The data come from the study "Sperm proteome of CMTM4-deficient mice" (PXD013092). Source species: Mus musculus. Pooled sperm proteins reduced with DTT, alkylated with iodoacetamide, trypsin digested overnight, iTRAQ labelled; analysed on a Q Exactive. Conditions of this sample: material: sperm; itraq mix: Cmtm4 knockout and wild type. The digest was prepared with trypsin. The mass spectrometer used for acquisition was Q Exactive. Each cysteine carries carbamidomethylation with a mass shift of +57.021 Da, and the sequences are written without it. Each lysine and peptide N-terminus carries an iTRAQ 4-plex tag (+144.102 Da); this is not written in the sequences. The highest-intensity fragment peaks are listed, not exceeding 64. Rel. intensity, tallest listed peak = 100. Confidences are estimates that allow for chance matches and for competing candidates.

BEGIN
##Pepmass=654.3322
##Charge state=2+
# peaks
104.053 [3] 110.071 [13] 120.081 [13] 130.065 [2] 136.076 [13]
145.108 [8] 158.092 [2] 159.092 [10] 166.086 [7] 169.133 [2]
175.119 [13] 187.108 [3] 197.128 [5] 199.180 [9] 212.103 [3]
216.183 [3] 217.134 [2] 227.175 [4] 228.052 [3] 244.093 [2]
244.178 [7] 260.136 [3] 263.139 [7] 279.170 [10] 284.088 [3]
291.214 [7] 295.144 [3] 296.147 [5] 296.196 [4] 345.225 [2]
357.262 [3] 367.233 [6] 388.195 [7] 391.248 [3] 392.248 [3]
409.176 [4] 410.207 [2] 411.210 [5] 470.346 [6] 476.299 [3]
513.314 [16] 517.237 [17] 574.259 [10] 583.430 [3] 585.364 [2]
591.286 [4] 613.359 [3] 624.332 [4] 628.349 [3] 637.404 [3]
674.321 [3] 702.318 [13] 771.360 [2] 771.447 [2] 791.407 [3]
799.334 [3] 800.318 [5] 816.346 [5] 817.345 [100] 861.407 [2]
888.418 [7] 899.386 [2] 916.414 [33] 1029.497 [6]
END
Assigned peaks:
- 817.345: b6
- 916.414: b7
- 517.237: b3
- 120.081: immonium F
- 702.318: b5
- 574.259: b4
- 279.170: y2
- 199.180: int LL-CO
- 145.108: cleaved tag
- 888.418: a7
- 166.086: y1
- 388.195: b2
- 1029.497: b8
- 800.318: b6-NH3
- 227.175: int LL
- 674.321: a5
- 260.136: b1
- 799.334: b6-H2O
- 244.093: int QD
- 899.386: b7-NH3
Interpretation: DQEGQDVLLF (high, 99%)
Molecular formula: C55[13C]3H90N13[15N]O20
Calculated mass: 1306.6527 Da
Cleavages seen: 9 of 9
From protein: ATP synthase F(1) complex catalytic subunit beta, mitochondrial (Atp5f1b, P56480)
Residues: 295-304
Precursor neutral mass: 1306.650 Da
Specificity: one end was not made by the enzyme
Order taken from the database: none